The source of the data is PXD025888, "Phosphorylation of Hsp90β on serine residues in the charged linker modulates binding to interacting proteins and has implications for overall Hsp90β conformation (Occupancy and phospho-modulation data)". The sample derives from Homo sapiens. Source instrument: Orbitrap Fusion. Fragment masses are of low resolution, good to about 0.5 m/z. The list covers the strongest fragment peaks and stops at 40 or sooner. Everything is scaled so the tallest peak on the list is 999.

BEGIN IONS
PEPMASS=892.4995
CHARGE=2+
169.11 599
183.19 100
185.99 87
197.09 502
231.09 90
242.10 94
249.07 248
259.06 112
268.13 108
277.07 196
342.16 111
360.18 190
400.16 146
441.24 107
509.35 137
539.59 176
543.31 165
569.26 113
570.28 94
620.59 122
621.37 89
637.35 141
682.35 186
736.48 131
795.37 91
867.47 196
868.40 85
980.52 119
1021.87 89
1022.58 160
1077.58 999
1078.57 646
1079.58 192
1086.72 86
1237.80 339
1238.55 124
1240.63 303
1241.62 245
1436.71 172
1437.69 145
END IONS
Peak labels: 1077.58 (y9), 1078.57 (y9+i), 1240.63 (y10), 249.07 (a2), 1241.62 (y10+i), 867.47 (y7), 277.07 (b2), 539.59 (y9^2), 1436.71 (y12), 1437.69 (y12+i), 637.35 (y5), 509.35 (y4), 736.48 (y6), 980.52 (y8), 259.06 (b2-H2O), 868.40 (y7+i)
Top hit: EFAPVYPIMVQLLQK(+8.01)
Match confidence: 0.99
Molecular formula: C79[13C]6H134N16[15N]2O21S; Backbone bonds with an ion: 9 of 14; Source protein: Conserved oligomeric Golgi complex subunit 5 (COG5, Q9UP83); Location: 840-854; Species: Homo sapiens; Precursor neutral mass: 1782.984 Da